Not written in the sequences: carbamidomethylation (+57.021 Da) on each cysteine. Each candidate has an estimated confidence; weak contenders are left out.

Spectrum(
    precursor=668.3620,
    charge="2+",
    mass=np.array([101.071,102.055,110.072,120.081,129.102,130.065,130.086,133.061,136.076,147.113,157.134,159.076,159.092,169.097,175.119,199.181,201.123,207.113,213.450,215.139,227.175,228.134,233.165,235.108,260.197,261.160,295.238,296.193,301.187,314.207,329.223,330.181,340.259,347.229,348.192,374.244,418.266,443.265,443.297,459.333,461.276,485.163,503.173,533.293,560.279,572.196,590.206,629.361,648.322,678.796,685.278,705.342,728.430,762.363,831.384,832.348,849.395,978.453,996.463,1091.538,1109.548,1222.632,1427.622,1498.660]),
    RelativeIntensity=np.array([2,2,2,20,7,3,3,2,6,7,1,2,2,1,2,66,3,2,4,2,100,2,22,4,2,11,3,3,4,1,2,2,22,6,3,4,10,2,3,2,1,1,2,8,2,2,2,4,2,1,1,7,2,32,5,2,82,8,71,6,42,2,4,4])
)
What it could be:
1. LLLFSGGDDASIK [0.99]
Modified residues: none
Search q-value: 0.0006
Residues the ladder does not order: none
Explained peaks: 227.175 [b2] | 849.395 [y9] | 996.463 [y10] | 199.181 [a2] | 1109.548 [y11] | 762.363 [y8] | 233.165 [int LF-CO] | 340.259 [b3] | 120.081 [immonium F] | 261.160 [int LF] | 418.266 [y4] | 533.293 [y5] | 978.453 [y10-H2O] | 147.113 [y1] | 129.102 [y1-H2O] | 705.342 [y7] | 1091.538 [y11-H2O] | 347.229 [y3] | 831.384 [y9-H2O] | 374.244 [int LLF] | 235.108 [int FS] | 130.086 [y1-NH3] | 348.192 [int LFS] | 201.123 [int SI] | 1222.632 [y12] | 260.197 [y2] | 207.113 [int FS-CO] | 330.181 [int LFS-H2O] | 648.322 [y6] | 159.076 [int AS] | 461.276 [int LLFS]

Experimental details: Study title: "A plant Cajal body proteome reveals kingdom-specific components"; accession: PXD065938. This sample is of Nicotiana benthamiana origin. Sample conditions: material: leaf; extract: streptavidin-enriched biotinylated proteins; treatment: biotin labelling; method: Q Exactive HF, top7; pooled peak list. Digest: trypsin. Peaks come from MaxQuant's processed lists, in which most multiply charged fragments are given as 1+.